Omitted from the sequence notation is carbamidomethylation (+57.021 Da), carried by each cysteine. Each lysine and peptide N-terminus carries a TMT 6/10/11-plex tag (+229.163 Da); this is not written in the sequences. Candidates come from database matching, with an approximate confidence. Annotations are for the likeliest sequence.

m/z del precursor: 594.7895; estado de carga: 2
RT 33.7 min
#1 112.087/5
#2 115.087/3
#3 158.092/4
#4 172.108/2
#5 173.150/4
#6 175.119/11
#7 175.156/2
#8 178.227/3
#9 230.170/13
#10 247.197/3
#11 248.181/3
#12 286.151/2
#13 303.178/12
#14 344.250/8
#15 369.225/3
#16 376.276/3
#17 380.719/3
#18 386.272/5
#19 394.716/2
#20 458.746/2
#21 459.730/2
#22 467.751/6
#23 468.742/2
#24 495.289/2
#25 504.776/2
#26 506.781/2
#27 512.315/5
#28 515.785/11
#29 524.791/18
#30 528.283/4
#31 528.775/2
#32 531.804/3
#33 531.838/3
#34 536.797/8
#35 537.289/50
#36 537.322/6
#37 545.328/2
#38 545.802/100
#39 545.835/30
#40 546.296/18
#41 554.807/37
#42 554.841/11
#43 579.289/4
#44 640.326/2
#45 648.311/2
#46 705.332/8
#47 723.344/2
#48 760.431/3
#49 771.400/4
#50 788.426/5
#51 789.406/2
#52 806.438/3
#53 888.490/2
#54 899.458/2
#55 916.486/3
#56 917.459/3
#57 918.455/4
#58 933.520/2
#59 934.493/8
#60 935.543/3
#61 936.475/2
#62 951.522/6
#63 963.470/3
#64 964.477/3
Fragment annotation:
* 175.119 = y(1) +R
* 303.178 = y(3) +AG
* 579.289 = y(5) +FE
* 386.272 = b(1) +R
* 158.092 = y(1)-17
* 286.151 = y(3)-17
* 648.311 = y(6)-98
* 705.332 = y(7)-98
* 512.315 = b(3)-98
* 788.426 = b(5)-98
* 394.716 = b(5)-98^2
* 916.486 = b(7)-98
* 458.746 = b(7)-98^2
* 545.802 = p-98^2
* 112.087 = imm R-17
* 230.170 = whole tag
Match: RGS(ph)FEAGR
Match probability: 0.99
Modifications: phosphorylation on S3
Calculated monoisotopic mass: 1187.5651 Da
Error: -0.6 ppm
Share of listed intensity explained: 37%
Bonds covered: 4 of 7
Source protein: Sarcoplasmic/endoplasmic reticulum calcium ATPase regulator ARLN (Arln, Q99M08)
Measured neutral mass: 1187.564 Da

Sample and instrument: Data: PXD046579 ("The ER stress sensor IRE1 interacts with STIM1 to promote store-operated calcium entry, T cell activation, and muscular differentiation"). Species: Mus musculus. The peptides result from digestion with trypsin. Fragmentation by HCD; spectra measured on Orbitrap Fusion Lumos.